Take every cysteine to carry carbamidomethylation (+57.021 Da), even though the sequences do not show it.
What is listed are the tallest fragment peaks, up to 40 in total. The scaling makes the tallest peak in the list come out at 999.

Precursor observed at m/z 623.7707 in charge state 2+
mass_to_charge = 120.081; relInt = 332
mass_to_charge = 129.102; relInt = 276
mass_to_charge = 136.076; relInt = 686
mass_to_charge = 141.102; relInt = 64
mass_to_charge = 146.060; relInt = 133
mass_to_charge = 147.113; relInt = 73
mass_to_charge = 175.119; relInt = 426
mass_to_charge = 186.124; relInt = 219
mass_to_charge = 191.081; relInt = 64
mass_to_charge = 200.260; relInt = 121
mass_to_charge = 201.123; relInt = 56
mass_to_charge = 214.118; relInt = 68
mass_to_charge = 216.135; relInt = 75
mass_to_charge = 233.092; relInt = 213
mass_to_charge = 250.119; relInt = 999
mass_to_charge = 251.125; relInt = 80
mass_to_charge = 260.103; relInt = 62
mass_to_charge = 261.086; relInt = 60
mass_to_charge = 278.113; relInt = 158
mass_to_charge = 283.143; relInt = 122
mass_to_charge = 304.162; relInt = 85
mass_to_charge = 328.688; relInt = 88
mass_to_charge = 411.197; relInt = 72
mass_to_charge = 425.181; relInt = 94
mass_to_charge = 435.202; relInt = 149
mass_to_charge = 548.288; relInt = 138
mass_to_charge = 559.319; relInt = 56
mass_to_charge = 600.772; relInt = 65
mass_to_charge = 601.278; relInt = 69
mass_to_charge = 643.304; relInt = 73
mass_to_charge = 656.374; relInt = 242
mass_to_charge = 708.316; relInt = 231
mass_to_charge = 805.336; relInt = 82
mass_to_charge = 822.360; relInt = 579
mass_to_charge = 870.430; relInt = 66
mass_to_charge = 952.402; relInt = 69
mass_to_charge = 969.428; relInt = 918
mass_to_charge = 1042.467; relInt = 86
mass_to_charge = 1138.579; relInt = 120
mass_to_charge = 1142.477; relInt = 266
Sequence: NYFNCLMER [0.99]
Elemental formula: C53H79N15O16S2
Mass error: -0.2 ppm
Backbone bonds with an ion: 7 of 8
Source protein: Chemosensory protein CSP9 mRNA (GEV33_003106, A0A0C5DMM7)
Taxon: Tenebrio molitor
Order taken from the database: N1-Y2
Peak annotations: {"y1": 175.119, "y2": 304.162, "y3": 435.202, "y4": 548.288, "y5": 708.316, "y6": 822.360, "y7": 969.428, "b2": 278.113, "b3": 425.181, "y6-NH3": 805.336, "y7-NH3": 952.402, "b2-H2O": 260.103, "b2-NH3": 261.086, "a2": 250.119, "F immonium": 120.081, "Y immonium": 136.076}

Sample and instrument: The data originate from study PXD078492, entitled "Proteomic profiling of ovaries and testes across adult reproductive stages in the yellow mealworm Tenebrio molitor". Organism(s): Tenebrio molitor. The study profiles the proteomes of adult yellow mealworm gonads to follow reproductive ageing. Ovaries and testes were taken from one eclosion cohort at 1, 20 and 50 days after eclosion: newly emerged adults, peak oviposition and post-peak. Experimental condition: material: ovary; time: 1 days post-eclosion. Peptides were produced with trypsin as the protease. Spectra were recorded on Q Exactive HF using HCD fragmentation.